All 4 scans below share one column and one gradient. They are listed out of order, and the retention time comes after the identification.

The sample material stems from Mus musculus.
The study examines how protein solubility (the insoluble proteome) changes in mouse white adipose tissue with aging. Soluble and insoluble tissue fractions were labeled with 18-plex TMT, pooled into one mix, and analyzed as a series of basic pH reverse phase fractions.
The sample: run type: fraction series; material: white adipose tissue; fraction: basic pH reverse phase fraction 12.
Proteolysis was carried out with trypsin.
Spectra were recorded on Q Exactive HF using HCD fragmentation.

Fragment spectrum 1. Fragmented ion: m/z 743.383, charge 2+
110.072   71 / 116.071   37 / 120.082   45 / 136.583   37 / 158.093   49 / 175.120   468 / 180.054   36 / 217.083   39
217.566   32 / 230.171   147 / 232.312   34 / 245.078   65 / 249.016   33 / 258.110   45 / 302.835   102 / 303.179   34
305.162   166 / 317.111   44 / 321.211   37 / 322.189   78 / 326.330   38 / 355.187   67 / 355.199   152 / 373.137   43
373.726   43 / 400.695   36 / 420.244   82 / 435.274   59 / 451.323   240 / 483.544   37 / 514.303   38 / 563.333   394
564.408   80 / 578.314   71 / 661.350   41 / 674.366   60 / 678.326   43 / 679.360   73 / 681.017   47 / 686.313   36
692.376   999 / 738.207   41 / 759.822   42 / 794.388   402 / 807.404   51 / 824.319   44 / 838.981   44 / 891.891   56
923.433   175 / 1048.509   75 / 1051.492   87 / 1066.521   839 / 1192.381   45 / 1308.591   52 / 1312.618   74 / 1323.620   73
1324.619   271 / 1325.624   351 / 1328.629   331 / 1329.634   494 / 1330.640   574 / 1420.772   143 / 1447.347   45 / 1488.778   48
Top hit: (+304.21)-DSATDEQLFR [high, 99%]
Assignments:
imm. F: 120.082
y1-NH3: 158.093
y1: 175.120
int TD: 217.083
int DE: 245.078
int EQ: 258.110
y2-NH3: 305.162
y2: 322.189
int DEQ: 373.137
b1: 420.244
y3: 435.274
y4: 563.333
b3: 578.314
b4-H2O: 661.350
y5-H2O: 674.366
b4: 679.360
y5: 692.376
b5: 794.388
y6: 807.404
b6: 923.433
y9-H2O: 1048.509
b7: 1051.492
y9: 1066.521
Recorded at 25.1 min

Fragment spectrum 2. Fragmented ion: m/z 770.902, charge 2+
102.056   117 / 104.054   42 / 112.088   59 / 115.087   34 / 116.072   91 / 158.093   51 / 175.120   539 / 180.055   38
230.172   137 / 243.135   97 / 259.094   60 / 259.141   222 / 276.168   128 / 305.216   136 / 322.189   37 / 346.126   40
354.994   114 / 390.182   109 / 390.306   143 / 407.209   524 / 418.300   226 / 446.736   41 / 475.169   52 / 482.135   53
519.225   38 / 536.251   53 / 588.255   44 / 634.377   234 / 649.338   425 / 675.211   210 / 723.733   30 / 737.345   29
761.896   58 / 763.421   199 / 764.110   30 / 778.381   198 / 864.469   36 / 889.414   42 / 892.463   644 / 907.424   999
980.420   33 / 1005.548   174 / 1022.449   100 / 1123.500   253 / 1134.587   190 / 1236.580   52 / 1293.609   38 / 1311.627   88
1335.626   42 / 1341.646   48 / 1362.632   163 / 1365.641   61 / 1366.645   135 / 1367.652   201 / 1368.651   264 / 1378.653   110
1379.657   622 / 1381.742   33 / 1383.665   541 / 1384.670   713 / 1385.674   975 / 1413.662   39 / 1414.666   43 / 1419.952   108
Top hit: (+304.21)-LTDEEIEMTR [high, 99%]
Assignments:
imm. E: 102.056
imm. M: 104.054
imm. R-NH3: 112.088
y1-NH3: 158.093
y1: 175.120
int EI: 243.135
int EE: 259.094
y2-NH3: 259.141
y2: 276.168
whole tag: 305.216
int TDE: 346.126
y3-NH3: 390.182
a1: 390.306
y3: 407.209
b1: 418.300
int TDEE: 475.169
y4-NH3: 519.225
y4: 536.251
b3: 634.377
y5: 649.338
prec-H2O^2+: 761.896
b4: 763.421
y6: 778.381
a5: 864.469
y7-H2O: 889.414
b5: 892.463
y7: 907.424
b6: 1005.548
y8: 1022.449
y9: 1123.500
b7: 1134.587
Recorded at 33.9 min

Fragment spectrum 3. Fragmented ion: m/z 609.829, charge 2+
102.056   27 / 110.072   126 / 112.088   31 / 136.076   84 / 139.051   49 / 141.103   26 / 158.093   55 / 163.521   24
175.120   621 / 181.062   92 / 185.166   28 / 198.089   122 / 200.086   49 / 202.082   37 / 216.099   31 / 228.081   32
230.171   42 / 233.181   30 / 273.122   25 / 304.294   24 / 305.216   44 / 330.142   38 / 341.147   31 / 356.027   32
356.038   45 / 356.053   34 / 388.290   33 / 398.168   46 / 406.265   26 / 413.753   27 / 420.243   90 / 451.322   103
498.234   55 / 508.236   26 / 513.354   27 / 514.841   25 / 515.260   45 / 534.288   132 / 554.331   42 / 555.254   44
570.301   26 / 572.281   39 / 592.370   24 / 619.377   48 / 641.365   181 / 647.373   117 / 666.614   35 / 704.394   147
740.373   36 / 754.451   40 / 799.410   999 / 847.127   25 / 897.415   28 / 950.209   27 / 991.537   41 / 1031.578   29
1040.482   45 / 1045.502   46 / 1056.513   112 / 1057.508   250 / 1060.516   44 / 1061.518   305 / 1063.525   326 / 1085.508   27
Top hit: (+304.21)-DGGLGPAGDR [high, 98%]
Assignments:
imm. R-NH3: 112.088
y1-NH3: 158.093
y1: 175.120
y2-NH3: 273.122
whole tag: 305.216
y3-NH3: 330.142
int PAGD: 341.147
b1: 420.243
y5-NH3: 498.234
y5: 515.260
b3: 534.288
y6-NH3: 555.254
y6: 572.281
a4: 619.377
b4: 647.373
b5: 704.394
y9: 799.410
Recorded at 10.6 min

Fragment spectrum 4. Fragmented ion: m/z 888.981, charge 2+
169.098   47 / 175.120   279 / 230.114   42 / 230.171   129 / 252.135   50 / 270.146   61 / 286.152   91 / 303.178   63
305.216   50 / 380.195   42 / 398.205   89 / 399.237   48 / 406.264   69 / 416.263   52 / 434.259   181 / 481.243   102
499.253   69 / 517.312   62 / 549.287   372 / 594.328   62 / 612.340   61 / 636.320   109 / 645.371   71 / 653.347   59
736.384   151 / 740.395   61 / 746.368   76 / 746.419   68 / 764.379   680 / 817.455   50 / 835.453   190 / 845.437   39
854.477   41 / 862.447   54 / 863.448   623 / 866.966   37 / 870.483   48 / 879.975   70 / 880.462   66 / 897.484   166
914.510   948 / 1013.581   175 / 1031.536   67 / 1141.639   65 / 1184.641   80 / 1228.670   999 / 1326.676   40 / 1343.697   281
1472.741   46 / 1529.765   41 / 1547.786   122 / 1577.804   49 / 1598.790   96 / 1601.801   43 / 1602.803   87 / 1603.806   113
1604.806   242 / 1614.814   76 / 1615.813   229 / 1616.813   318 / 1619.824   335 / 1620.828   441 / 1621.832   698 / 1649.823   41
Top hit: (+304.21)-EDSQVPATQTLQR [high, 99%]
Assignments:
int PA: 169.098
y1: 175.120
int TQ: 230.114
int PAT-H2O: 252.135
int PAT: 270.146
y2-NH3: 286.152
y2: 303.178
whole tag: 305.216
int PATQ: 398.205
y3-NH3: 399.237
a1: 406.264
y3: 416.263
b1: 434.259
int PATQT: 499.253
y4: 517.312
b2: 549.287
int PATQTL: 612.340
b3: 636.320
y5: 645.371
a4: 736.384
b4-H2O: 746.368
y6: 746.419
b4: 764.379
y7: 817.455
a5: 835.453
b5-H2O: 845.437
b5: 863.448
prec-H2O^2+: 879.975
prec-NH3^2+: 880.462
y8-NH3: 897.484
y8: 914.510
y9: 1013.581
b7: 1031.536
y10: 1141.639
y11: 1228.670
y12-NH3: 1326.676
y12: 1343.697
Recorded at 16.4 min